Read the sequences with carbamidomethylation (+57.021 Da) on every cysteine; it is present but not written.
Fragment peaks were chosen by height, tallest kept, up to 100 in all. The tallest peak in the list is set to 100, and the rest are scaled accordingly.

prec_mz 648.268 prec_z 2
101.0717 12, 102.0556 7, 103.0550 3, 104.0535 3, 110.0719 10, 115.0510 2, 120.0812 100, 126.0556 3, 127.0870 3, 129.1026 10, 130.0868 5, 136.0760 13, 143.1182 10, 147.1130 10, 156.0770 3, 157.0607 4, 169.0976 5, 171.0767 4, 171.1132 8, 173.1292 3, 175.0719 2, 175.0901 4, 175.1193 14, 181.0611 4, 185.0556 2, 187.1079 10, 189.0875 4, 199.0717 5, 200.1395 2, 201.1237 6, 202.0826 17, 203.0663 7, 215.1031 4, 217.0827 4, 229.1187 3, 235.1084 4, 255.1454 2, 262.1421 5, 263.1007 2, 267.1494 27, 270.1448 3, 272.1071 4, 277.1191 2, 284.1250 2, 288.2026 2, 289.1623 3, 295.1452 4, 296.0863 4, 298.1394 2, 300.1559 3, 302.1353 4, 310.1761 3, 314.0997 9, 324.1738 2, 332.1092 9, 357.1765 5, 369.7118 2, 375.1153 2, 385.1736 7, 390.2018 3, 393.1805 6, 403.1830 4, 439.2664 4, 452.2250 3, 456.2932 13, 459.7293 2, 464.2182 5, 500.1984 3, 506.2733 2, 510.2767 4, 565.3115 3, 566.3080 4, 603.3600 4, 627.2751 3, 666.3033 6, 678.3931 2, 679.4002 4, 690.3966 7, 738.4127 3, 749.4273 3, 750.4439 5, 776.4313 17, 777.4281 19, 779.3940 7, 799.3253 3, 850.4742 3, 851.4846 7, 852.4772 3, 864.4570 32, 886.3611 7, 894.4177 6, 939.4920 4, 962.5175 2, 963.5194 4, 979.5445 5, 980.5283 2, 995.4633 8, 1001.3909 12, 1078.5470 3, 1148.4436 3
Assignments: 120.08 = imm. F, 267.15 = a2, 136.08 = imm. Y, 1001.39 = y9, 129.10 = y1-H2O, 147.11 = y1, 886.36 = y8, 393.18 = y3, 130.09 = y1-NH3, 464.22 = y4, 262.14 = y2, 295.15 = b2, 627.28 = y5, 104.05 = imm. M, 1148.44 = y10, 799.33 = y7, 375.12 = internal DSGD
Suggested sequence: FFDSGDYAMDK (prob. 99%)
PTMs: none | Elemental formula: C58H78N12O20S | Explained intensity: 33% | Cleavages seen: 9 of 10 | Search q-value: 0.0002 | Order not shown by the fragments: G5-D6

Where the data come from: Digestion of the proteins employed trypsin. The peptide ions were fragmented by HCD.